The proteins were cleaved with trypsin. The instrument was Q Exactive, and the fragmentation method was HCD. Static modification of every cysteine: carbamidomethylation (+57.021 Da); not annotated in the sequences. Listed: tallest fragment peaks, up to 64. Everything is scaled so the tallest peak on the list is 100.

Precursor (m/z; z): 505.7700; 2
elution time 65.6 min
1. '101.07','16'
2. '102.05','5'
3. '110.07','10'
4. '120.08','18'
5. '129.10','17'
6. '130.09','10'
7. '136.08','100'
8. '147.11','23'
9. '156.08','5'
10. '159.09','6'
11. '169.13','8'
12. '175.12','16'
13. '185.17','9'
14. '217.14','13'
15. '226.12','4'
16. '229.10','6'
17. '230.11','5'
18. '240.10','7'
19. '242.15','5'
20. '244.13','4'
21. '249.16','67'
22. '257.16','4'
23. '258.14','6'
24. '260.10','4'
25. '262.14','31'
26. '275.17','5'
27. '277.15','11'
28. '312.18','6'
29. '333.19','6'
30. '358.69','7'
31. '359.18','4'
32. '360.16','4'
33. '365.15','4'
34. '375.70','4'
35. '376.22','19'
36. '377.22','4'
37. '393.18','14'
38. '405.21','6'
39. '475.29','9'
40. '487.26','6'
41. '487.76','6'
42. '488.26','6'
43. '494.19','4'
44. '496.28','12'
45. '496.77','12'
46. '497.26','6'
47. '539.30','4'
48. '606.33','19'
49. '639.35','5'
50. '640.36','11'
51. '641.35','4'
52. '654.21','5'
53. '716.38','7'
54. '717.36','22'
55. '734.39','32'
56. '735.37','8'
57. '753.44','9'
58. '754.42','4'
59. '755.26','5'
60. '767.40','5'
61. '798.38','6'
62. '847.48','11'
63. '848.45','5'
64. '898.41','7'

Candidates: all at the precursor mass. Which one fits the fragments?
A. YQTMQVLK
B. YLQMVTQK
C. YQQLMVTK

The answer is YLQMVTQK, option B. How many b and y ions match? 3 for A, 9 for B and 2 for C.

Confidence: 0.99
Marked peaks:
* 101.07 = imm. Q
* 129.10 = y1-H2O
* 130.09 = y1-NH3
* 136.08 = imm. Y
* 147.11 = y1
* 230.11 = int TQ
* 242.15 = int LQ
* 249.16 = a2
* 257.16 = y2-H2O
* 258.14 = y2-NH3
* 260.10 = int QM
* 275.17 = y2
* 277.15 = b2
* 358.69 = y6-H2O^2
* 359.18 = y6-NH3^2
* 376.22 = y3
* 377.22 = a3
* 405.21 = b3
* 475.29 = y4
* 496.77 = precursor-H2O^2
* 497.26 = precursor-NH3^2
* 606.33 = y5
* 716.38 = y6-H2O
* 717.36 = y6-NH3
* 734.39 = y6
* 847.48 = y7